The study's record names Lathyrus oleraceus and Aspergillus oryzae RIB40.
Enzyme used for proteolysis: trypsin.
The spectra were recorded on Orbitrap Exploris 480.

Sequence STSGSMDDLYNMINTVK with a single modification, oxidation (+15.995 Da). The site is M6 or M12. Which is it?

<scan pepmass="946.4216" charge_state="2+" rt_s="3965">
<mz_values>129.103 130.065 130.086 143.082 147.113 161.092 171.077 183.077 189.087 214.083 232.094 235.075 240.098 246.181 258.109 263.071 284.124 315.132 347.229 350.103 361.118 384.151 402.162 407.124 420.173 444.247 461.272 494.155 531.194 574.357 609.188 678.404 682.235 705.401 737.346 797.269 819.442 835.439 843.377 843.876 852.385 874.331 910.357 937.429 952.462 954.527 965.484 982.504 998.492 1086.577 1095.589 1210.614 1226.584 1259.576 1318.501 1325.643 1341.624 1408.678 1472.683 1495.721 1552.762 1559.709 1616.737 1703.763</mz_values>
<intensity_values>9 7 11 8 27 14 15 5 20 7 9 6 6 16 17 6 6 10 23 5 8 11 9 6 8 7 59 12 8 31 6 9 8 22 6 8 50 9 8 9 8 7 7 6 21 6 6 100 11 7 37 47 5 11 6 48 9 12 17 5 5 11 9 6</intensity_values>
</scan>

Modification site M6, peptide STSGSM[Oxidation]DDLYNMINTVK. The site that agrees with y(7) at 819.442, y(8) at 982.504 and y(11) at 1325.643 is M6 and not M12.

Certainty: high
Marked peaks:
- y(1)-H2O, 129.103
- y(1)-NH3, 130.086
- y(1), 147.113
- a(2), 161.092
- b(2)-H2O, 171.077
- b(2), 189.087
- internal SGS-H2O, 214.083
- internal SGS, 232.094
- internal SM[Oxidation], 235.075
- y(2), 246.181
- b(3)-H2O, 258.109
- internal M[Oxidation]D, 263.071
- b(4)-H2O, 315.132
- y(3), 347.229
- internal SM[Oxidation]D, 350.103
- b(5)-H2O, 402.162
- internal GSM[Oxidation]D, 407.124
- b(5), 420.173
- y(4)-NH3, 444.247
- y(4), 461.272
- y(5), 574.357
- b(7), 682.235
- y(6), 705.401
- b(8), 797.269
- y(7), 819.442
- y(15)-H2O 2+, 843.377
- y(15)-NH3 2+, 843.876
- y(15) 2+, 852.385
- p-H2O 2+, 937.429
- y(8)-NH3, 965.484
- y(8), 982.504
- y(9), 1095.589
- y(10), 1210.614
- b(12), 1318.501
- y(11), 1325.643
- y(12)-CH4SO, 1408.678
- y(12), 1472.683
- y(13)-CH4SO, 1495.721
- y(13), 1559.709
- y(14), 1616.737
- y(15), 1703.763